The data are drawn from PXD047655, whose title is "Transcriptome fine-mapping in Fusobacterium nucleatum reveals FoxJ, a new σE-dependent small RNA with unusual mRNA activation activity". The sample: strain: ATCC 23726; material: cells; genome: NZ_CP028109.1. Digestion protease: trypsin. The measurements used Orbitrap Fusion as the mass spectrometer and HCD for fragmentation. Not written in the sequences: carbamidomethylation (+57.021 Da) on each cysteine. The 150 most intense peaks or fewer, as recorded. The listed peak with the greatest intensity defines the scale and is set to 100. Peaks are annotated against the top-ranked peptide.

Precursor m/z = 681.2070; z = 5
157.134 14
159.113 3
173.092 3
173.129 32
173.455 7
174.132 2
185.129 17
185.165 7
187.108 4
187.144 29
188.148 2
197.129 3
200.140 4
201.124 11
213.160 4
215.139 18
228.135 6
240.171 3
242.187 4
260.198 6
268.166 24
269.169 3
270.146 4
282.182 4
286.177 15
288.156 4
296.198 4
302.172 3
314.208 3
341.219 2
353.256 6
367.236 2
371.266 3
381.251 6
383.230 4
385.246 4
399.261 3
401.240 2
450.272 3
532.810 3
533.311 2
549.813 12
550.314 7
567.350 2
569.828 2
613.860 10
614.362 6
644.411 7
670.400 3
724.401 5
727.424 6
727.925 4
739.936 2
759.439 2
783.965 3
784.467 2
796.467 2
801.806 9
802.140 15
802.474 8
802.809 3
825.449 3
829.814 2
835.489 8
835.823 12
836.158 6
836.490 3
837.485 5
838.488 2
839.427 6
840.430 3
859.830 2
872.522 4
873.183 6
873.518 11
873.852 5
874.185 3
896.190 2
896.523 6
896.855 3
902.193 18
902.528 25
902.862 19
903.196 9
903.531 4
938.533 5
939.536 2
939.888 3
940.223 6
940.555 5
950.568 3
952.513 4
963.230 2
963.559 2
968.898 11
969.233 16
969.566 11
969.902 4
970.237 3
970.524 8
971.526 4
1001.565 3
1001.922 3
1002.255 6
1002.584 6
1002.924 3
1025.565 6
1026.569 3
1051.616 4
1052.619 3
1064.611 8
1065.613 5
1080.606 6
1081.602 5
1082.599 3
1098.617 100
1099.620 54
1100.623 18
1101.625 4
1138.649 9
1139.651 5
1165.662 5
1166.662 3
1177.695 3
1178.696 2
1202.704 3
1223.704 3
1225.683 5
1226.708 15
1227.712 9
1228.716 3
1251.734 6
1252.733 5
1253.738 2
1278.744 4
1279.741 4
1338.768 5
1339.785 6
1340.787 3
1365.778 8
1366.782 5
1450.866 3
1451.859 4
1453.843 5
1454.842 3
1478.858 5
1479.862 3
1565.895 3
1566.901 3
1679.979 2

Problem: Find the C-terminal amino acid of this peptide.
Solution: Lysine, i.e. K.

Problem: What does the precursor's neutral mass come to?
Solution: In daltons, 3400.999, from (m/z − 1.00728) × 5.

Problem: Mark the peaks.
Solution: 260.20 y_2+, 644.41 y_5+, 759.44 y_6+, 872.52 y_7+, 1001.57 y_8+, 1098.62 y_9+, 549.81 y_9++, 1226.71 y_10+, 613.86 y_10++, 1339.79 y_11+, 670.40 y_11++, 1453.84 y_12+, 727.42 y_12++, 783.97 y_13++, 801.81 y_20+++, 835.49 y_21+++, 873.18 y_22+++, 902.19 y_23+++, 939.89 y_24+++, 968.90 y_25+++, 1001.92 y_26+++, 185.13 b_2+, 286.18 b_3+, 399.26 b_4+, 242.19 y_2-H2O+, 1080.61 y_9-H2O+, 896.52 y_15-NH3++, 268.17 b_3-H2O+, 381.25 b_4-H2O+, 567.35 b_6-H2O+, 157.13 a_2+, 371.27 a_4+, 159.11 internal VS-CO, 173.09 internal AT, 173.13 internal SL-CO, 185.17 internal LV-CO, 187.11 internal VS, 187.14 internal TL-CO, 197.13 internal TL-H2O, 200.14 internal IN-CO, 201.12 internal SL, 213.16 internal LV, 215.14 internal TL, 228.14 internal IN, 270.15 internal SLS-H2O, 288.16 internal SLS, 296.20 internal TLV-H2O, 302.17 internal SLT, 314.21 internal TLV, 341.22 internal IIN, 385.25 internal ATLV, 401.24 internal TLVS, 724.40 internal PLRIDE, 174.13 internal SL-CO M+1, 188.15 internal TL-CO M+1, 269.17 b_3-H2O+ M+1, 550.31 y_9++ M+1, 614.36 y_10++ M+1, 727.93 y_12++ M+1, 784.47 y_13++ M+1, 802.14 y_20+++ M+1, 802.47 y_20+++ M+2, 802.81 y_20+++ M+3, 835.82 y_21+++ M+1, 836.16 y_21+++ M+2, 836.49 y_21+++ M+3, 873.52 y_22+++ M+1, 873.85 y_22+++ M+2, 874.19 y_22+++ M+3, 902.53 y_23+++ M+1, 902.86 y_23+++ M+2, 903.20 y_23+++ M+3, 940.22 y_24+++ M+1, 940.56 y_24+++ M+2, 969.23 y_25+++ M+1, 969.57 y_25+++ M+2, 969.90 y_25+++ M+3, 1002.26 y_26+++ M+1, 1002.58 y_26+++ M+2, 1002.92 y_26+++ M+3, 1081.60 y_9-H2O+ M+1, 1082.60 y_9-H2O+ M+2, 1099.62 y_9+ M+1, 1100.62 y_9+ M+2, 1101.63 y_9+ M+3, 1227.71 y_10+ M+1, 1228.72 y_10+ M+2, 1340.79 y_11+ M+1, 1454.84 y_12+ M+1

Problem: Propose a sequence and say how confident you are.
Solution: IATLVSLSLTPLRIDEIINIKPEIDRVEIK
Probability correct: 99%

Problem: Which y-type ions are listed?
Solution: y2, y5, y6, y7, y8, y9, y10, y11, y12, y13, y20, y21, y22, y23, y24, y25 and y26.

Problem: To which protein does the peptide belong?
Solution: L-erythro-3,5-diaminohexanoate dehydrogenase (kdd, Q8RHX3), residues 113 to 142.

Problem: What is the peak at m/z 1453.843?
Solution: The ion y_12+ gives the peak at m/z 1453.843; it corresponds to the last 12 residues (NIKPEIDRVEIK), charge 1+.

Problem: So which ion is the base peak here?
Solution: The signal at m/z 1098.617 is annotated y_9+: the last 9 residues (PEIDRVEIK), charge 1+.